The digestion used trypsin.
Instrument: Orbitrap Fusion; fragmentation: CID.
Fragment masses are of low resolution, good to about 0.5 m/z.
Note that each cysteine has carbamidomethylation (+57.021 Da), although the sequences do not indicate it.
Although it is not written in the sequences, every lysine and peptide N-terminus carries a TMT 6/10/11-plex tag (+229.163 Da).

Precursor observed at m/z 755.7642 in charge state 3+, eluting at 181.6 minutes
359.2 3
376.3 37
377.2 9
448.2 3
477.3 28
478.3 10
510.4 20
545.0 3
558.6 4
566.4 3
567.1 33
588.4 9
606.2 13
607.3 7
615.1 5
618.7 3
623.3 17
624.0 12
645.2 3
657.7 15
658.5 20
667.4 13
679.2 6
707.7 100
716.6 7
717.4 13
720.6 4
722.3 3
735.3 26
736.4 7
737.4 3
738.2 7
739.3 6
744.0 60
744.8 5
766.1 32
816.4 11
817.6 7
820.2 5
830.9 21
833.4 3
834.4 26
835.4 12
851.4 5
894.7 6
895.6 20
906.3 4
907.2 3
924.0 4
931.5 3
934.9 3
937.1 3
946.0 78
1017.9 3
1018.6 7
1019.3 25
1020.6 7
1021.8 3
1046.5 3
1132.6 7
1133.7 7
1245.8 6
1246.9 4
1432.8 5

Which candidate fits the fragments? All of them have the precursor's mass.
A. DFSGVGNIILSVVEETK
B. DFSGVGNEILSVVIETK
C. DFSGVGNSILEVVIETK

A.

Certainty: 99%
Fragment matches:
376.3	y1
477.3	y2
606.2	y3
834.4	y5
1020.6	y7
1133.7	y8
624.0	y9^2+
906.3	b7
1019.3	b8
510.4	b8^2+
1132.6	b9
623.3	b10^2+
667.4	b11^2+
830.9	b14^2+
588.4	y3-H2O
816.4	y5-H2O
657.7	b11-H2O^2+
707.7	b12-H2O^2+
567.1	y8^2+ or b9^2+
717.4	b5-H2O or y4-H2O
735.3	y4 or b5
766.1	y12^2+ or b13^2+
377.2	y1 isotope
478.3	y2 isotope
817.6	y5-H2O isotope
835.4	y5 isotope
907.2	b7 isotope
1021.8	y7 isotope